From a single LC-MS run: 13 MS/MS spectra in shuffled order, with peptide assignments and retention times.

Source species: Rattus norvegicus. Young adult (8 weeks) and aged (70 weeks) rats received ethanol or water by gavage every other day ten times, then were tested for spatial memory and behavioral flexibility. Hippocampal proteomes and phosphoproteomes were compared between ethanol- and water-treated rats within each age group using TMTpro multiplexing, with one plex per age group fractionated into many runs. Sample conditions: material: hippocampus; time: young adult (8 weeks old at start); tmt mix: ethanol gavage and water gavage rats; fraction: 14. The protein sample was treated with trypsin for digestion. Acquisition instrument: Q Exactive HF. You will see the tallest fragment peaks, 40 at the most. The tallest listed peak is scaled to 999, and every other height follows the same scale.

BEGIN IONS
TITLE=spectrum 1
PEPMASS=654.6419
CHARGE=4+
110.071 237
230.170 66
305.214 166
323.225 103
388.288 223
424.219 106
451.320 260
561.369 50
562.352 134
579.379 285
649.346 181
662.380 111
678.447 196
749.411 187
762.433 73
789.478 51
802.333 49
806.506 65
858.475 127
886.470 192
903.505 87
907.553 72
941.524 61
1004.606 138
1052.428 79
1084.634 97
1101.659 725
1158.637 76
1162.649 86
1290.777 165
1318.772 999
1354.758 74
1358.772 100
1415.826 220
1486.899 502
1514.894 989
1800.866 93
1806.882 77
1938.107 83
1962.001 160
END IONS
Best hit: (+304.21)-ATGQSHK(+304.21)PVPPTQVQK(+304.21) (99%)
Assigned peaks: 451.320 y1; 579.379 y2; 678.447 y3; 806.506 y4; 907.553 y5; 1004.606 y6; 1101.659 y7; 662.380 b4; 749.411 b5; 886.470 b6; 1318.772 b7; 1415.826 b8; 1514.894 b9; 1938.107 b13; 561.369 y2-H2O; 562.352 y2-NH3; 789.478 y4-NH3; 1084.634 y7-NH3; 858.475 a6; 1290.777 a7; 1486.899 a9; 424.219 internal PPTQ; 110.071 immonium H; 305.214 tag ion
tR = 35.6 min

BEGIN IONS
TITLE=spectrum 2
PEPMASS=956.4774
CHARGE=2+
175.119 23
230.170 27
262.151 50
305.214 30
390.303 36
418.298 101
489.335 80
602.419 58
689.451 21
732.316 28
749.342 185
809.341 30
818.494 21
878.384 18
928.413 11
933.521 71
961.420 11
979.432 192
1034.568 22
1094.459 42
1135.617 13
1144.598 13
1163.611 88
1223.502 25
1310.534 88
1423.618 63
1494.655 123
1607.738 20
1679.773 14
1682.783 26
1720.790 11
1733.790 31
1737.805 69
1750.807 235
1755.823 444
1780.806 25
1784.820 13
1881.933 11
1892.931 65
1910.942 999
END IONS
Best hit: (+304.21)-LALSEDTEPSSSESR (99%)
Assigned peaks: 175.119 y1; 262.151 y2; 749.342 y7; 878.384 y8; 979.432 y9; 1094.459 y10; 1223.502 y11; 1310.534 y12; 1423.618 y13; 1494.655 y14; 418.298 b1; 489.335 b2; 602.419 b3; 689.451 b4; 818.494 b5; 933.521 b6; 1034.568 b7; 1163.611 b8; 732.316 y7-NH3; 961.420 y9-H2O; 390.303 a1; 1135.617 a8; 305.214 tag ion
tR = 49.5 min

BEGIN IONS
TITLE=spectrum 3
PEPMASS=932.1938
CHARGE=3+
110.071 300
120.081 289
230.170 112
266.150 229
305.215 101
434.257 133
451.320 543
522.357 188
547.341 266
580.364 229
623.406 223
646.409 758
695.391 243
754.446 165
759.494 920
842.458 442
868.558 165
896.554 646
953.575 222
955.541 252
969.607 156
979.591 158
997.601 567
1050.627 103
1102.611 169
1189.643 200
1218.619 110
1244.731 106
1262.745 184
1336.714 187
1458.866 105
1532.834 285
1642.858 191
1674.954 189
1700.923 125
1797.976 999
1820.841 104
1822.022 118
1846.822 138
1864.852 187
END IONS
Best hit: (+304.21)-ELVLHTPPAPVFSFLFDEK(+304.21) (99%)
Assigned peaks: 451.320 y1; 580.364 y2; 695.391 y3; 842.458 y4; 955.541 y5; 1102.611 y6; 1189.643 y7; 1336.714 y8; 1532.834 y10; 1700.923 y12; 1797.976 y13; 434.257 b1; 547.341 b2; 646.409 b3; 759.494 b4; 896.554 b5; 997.601 b6; 1262.745 b9; 1458.866 b11; 979.591 b6-H2O; 1244.731 b9-H2O; 1674.954 b13-H2O; 1822.022 b14-H2O; 868.558 a5; 969.607 a6; 266.150 internal PPA; 110.071 immonium H; 120.081 immonium F; 305.215 tag ion
tR = 99.1 min

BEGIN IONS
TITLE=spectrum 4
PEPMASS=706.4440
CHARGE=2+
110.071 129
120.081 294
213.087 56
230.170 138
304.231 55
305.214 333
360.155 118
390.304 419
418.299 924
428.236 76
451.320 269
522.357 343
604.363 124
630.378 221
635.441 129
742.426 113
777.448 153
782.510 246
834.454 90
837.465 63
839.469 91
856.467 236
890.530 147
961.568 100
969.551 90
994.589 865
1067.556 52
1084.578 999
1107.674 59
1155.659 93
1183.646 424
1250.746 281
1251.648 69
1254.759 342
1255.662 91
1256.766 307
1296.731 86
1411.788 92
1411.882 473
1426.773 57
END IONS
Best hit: (+304.21)-LPDFIAK(+304.21) (90%) / (+304.21)-LPDFLAK(+304.21) (10%)
Mass alone cannot separate the I and L versions.
Assigned peaks, assuming the first: 451.320 y1; 522.357 y2; 635.441 y3; 782.510 y4; 994.589 y6; 418.299 b1; 630.378 b3; 777.448 b4; 890.530 b5; 961.568 b6; 390.304 a1; 1411.882 precursor; 213.087 internal PD; 360.155 internal PDF; 120.081 immonium F; 305.214 tag ion
tR = 79.9 min

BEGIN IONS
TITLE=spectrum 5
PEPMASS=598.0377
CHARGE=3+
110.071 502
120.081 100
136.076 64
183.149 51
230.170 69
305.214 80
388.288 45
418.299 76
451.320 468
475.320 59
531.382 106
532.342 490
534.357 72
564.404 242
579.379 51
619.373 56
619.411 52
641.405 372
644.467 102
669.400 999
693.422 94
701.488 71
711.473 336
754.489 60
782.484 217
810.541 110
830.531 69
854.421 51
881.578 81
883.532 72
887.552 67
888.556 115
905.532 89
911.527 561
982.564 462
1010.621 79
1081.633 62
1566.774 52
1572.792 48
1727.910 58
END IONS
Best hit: (+304.21)-GIGHIEAVFLK(+304.21) (98%)
Assigned peaks: 451.320 y1; 564.404 y2; 711.473 y3; 810.541 y4; 881.578 y5; 1010.621 y6; 475.320 b2; 532.342 b3; 669.400 b4; 782.484 b5; 911.527 b6; 982.564 b7; 1081.633 b8; 641.405 a4; 754.489 a5; 883.532 a6; 110.071 immonium H; 120.081 immonium F; 305.214 tag ion
tR = 74.1 min

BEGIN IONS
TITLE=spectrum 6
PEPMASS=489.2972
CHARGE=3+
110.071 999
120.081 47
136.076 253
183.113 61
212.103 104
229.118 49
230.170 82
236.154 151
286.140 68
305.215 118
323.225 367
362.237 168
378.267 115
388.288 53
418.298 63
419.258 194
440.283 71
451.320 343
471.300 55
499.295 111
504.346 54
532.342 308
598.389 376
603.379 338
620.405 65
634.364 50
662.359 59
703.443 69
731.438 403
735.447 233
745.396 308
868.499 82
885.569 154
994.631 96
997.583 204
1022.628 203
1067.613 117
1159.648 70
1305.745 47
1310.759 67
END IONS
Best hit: (+304.21)-NLAQHFK(+304.21) (99%)
Assigned peaks: 451.320 y1; 598.389 y2; 735.447 y3; 419.258 b1; 532.342 b2; 603.379 b3; 731.438 b4; 868.499 b5; 504.346 a2; 703.443 a4; 110.071 immonium H; 120.081 immonium F; 305.215 tag ion
tR = 39.9 min

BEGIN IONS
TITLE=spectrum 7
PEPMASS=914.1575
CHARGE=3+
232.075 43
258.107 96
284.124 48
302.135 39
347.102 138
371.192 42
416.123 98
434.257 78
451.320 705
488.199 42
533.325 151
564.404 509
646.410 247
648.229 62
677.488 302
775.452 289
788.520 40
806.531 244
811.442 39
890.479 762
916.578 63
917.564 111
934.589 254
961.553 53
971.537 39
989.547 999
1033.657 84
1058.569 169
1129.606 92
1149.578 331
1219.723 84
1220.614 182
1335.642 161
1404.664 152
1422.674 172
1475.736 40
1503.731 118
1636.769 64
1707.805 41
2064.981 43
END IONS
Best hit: (+304.21)-EVLEDVC(+57.02)ADSVDAVQELIK(+304.21) (99%)
Assigned peaks: 451.320 y1; 564.404 y2; 677.488 y3; 806.531 y4; 934.589 y5; 1033.657 y6; 1219.723 y8; 434.257 b1; 533.325 b2; 646.410 b3; 775.452 b4; 890.479 b5; 989.547 b6; 1149.578 b7; 1220.614 b8; 1335.642 b9; 1422.674 b10; 1636.769 b12; 1707.805 b13; 788.520 y4-H2O; 916.578 y5-H2O; 917.564 y5-NH3; 971.537 b6-H2O; 1404.664 b10-H2O; 1503.731 b11-H2O; 961.553 a6; 232.075 internal C(+57.02)A; 258.107 internal QE; 284.124 internal DSV-H2O; 302.135 internal DSV; 347.102 internal C(+57.02)AD; 371.192 internal QEL
tR = 99.2 min

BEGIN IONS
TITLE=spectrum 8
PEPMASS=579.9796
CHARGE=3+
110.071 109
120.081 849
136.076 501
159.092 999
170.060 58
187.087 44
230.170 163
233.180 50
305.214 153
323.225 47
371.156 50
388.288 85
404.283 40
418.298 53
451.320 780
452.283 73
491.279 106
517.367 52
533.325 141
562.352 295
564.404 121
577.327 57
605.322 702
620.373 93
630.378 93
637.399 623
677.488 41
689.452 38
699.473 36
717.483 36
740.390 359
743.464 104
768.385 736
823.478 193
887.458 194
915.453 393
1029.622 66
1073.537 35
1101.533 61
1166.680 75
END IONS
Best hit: (+304.21)-GENYFWWK(+304.21) (99%)
Assigned peaks: 451.320 y1; 637.399 y2; 823.478 y3; 491.279 b2; 605.322 b3; 768.385 b4; 915.453 b5; 1101.533 b6; 620.373 y2-NH3; 577.327 a3; 740.390 a4; 887.458 a5; 1073.537 a6; 120.081 immonium F; 136.076 immonium Y; 159.092 immonium W; 305.214 tag ion
tR = 83.2 min

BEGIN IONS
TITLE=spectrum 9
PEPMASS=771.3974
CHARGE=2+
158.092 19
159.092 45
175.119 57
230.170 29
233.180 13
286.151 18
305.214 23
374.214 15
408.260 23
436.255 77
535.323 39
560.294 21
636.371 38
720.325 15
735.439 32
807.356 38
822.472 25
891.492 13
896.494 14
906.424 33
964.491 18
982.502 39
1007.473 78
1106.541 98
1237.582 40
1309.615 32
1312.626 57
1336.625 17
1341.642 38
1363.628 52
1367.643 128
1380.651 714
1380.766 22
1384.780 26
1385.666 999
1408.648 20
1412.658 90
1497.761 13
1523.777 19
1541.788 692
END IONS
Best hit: (+304.21)-MVTVSC(+57.02)WAGAR (99%)
Assigned peaks: 175.119 y1; 374.214 y4; 560.294 y5; 720.325 y6; 807.356 y7; 906.424 y8; 1007.473 y9; 1106.541 y10; 436.255 b1; 535.323 b2; 636.371 b3; 735.439 b4; 822.472 b5; 982.502 b6; 158.092 y1-NH3; 286.151 y3-NH3; 964.491 b6-H2O; 408.260 a1; 1541.788 precursor; 159.092 immonium W; 305.214 tag ion
tR = 62.8 min

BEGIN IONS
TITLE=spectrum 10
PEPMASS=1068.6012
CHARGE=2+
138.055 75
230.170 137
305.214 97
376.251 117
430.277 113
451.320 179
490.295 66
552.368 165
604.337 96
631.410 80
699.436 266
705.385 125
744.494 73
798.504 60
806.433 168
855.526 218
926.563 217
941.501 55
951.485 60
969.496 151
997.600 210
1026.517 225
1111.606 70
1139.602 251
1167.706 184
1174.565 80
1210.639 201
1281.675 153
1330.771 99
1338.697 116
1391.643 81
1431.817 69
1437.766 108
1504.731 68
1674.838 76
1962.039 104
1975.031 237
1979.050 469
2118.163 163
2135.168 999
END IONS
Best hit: (+304.21)-ANNTTYGLAAGVFTK(+304.21) (99%)
Assigned peaks: 451.320 y1; 552.368 y2; 699.436 y3; 798.504 y4; 855.526 y5; 926.563 y6; 997.600 y7; 1167.706 y9; 1330.771 y10; 1431.817 y11; 376.251 b1; 490.295 b2; 604.337 b3; 705.385 b4; 806.433 b5; 969.496 b6; 1026.517 b7; 1139.602 b8; 1210.639 b9; 1281.675 b10; 1338.697 b11; 1437.766 b12; 951.485 b6-H2O; 941.501 a6; 1111.606 a8; 305.214 tag ion
tR = 75.5 min

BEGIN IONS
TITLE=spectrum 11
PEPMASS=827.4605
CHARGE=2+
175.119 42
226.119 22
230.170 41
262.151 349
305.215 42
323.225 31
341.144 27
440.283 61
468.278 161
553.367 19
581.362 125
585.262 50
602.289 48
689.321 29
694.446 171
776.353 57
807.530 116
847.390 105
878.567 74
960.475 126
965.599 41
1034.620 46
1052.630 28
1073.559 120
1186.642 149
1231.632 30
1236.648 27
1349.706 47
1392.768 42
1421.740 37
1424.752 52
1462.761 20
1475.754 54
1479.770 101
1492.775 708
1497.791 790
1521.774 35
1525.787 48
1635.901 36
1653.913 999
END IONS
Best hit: (+304.21)-YLLLASSPQDSR (99%)
Assigned peaks: 175.119 y1; 262.151 y2; 602.289 y5; 689.321 y6; 776.353 y7; 847.390 y8; 960.475 y9; 1073.559 y10; 1186.642 y11; 468.278 b1; 581.362 b2; 694.446 b3; 807.530 b4; 878.567 b5; 965.599 b6; 1052.630 b7; 1392.768 b10; 585.262 y5-NH3; 1034.620 b7-H2O; 440.283 a1; 553.367 a2; 1653.913 precursor; 341.144 internal PQD; 305.215 tag ion
tR = 69.5 min

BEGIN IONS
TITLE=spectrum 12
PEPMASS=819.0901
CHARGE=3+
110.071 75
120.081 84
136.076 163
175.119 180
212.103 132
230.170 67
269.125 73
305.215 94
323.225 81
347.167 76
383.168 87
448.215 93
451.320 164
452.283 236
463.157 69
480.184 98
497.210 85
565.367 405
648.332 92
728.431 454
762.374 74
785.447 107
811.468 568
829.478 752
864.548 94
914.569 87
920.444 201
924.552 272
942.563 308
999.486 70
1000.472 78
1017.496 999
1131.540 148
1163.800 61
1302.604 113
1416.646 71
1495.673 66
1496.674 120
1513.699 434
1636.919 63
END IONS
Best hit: (+304.21)-FLYTIPNGNNPTGNSLTGDR (99%)
Assigned peaks: 175.119 y1; 347.167 y3; 448.215 y4; 648.332 y6; 762.374 y7; 920.444 y9; 1017.496 y10; 1131.540 y11; 1302.604 y13; 1416.646 y14; 1513.699 y15; 452.283 b1; 565.367 b2; 728.431 b3; 829.478 b4; 942.563 b5; 999.486 y10-H2O; 1000.472 y10-NH3; 1496.674 y15-NH3; 811.468 b4-H2O; 924.552 b5-H2O; 914.569 a5; 212.103 internal PN; 269.125 internal PNG; 383.168 internal PNGN; 497.210 internal PNGNN; 120.081 immonium F; 136.076 immonium Y; 305.215 tag ion
tR = 78.8 min

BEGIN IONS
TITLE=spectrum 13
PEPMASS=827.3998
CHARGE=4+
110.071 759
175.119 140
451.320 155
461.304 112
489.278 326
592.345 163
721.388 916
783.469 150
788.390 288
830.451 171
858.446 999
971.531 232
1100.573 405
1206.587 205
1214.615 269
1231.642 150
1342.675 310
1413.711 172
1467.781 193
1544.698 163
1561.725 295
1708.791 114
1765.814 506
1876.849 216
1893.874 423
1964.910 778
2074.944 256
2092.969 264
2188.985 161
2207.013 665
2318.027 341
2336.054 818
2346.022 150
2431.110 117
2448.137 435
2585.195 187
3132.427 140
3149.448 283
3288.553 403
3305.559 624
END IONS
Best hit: (+304.21)-GVMEHLENQAQGFPEEFRDSPDVTNR (99%)
Assigned peaks: 175.119 y1; 489.278 y4; 788.390 y7; 1206.587 y10; 1561.725 y13; 1708.791 y14; 1765.814 y15; 1893.874 y16; 1964.910 y17; 2092.969 y18; 2207.013 y19; 2336.054 y20; 461.304 b2; 592.345 b3; 721.388 b4; 858.446 b5; 971.531 b6; 1100.573 b7; 1214.615 b8; 1342.675 b9; 1413.711 b10; 1544.698 y13-NH3; 1876.849 y16-NH3; 2074.944 y18-H2O; 2188.985 y19-H2O; 2318.027 y20-H2O; 2431.110 y21-H2O; 830.451 a5; 110.071 immonium H
tR = 65.7 min